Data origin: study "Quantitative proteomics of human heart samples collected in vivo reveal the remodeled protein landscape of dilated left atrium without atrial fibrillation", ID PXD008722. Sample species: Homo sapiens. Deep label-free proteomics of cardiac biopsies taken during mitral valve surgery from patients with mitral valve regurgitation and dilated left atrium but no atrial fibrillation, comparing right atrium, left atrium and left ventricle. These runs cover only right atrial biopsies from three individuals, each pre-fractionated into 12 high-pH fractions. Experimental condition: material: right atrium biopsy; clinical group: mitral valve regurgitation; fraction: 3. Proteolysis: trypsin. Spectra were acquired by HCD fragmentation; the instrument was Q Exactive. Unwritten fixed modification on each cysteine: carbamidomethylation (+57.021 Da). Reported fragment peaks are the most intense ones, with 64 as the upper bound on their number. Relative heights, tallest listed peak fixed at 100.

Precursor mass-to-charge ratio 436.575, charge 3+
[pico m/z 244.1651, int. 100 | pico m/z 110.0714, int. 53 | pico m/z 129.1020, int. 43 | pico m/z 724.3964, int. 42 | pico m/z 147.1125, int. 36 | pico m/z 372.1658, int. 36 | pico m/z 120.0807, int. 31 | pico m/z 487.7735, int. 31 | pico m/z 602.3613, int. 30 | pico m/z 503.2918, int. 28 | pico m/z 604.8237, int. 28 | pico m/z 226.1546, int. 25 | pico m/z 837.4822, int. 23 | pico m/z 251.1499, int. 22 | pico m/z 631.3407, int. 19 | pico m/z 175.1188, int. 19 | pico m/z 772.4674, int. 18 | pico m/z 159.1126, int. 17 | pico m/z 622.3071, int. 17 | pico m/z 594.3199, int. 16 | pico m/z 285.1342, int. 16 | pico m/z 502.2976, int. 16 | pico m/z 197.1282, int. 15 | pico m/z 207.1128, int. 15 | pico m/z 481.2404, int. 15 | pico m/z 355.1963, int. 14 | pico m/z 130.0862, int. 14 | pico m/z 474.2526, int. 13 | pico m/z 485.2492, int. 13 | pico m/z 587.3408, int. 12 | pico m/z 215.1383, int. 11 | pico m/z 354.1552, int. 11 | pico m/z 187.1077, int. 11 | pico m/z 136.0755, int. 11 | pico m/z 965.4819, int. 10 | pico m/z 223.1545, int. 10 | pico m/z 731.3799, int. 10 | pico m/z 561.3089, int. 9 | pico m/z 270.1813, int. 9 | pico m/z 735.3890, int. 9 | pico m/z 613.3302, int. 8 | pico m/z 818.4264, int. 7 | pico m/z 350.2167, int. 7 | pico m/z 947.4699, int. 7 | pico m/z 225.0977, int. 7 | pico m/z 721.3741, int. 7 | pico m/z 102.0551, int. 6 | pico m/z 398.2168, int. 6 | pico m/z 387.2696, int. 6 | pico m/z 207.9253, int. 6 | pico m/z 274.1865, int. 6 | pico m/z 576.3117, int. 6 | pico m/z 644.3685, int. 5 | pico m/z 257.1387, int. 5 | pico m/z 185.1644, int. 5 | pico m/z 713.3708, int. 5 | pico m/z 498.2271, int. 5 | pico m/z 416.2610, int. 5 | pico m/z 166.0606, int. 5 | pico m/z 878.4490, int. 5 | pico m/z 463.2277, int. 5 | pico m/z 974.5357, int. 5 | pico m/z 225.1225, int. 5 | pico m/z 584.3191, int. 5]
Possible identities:
1. VSFHLHITEPK, probability 0.99
Modified residues: none
Formula: C61H94N16O16
Theoretical neutral mass: 1306.7034 Da
Backbone bonds with an ion: 9 of 10
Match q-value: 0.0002
From protein: Obscurin (OBSCN, Q5VST9)
Residues: 1153-1163
Species: Homo sapiens
Neutral mass: 1306.703 Da
Residues whose order the peaks leave open: T8-E9
Explained peaks: imm. E (102.0551) | imm. H (110.0714) | imm. F (120.0807) | y1-H2O (129.1020) | y1-NH3 (130.0862) | y1 (147.1125) | a2 (159.1126) | b2 (187.1077) | int. IT-H2O (197.1282) | int. IT (215.1383) | int. HL-CO (223.1545) | y2-H2O (226.1546) | y2 (244.1651) | int. HL (251.1499) | int. FH-CO (257.1387) | int. FH (285.1342) | int. SFH-H2O (354.1552) | y3-H2O (355.1963) | int. SFH (372.1658) | int. FHL (398.2168) | y4 (474.2526) | int. HITE (481.2404) | int. SFHL (485.2492) | y8++ (487.7735) | y9++ (561.3089) | b5 (584.3191) | y5 (587.3408) | y10++ (604.8237) | b6 (721.3741) | y6 (724.3964) | y7 (837.4822) | y8 (974.5357)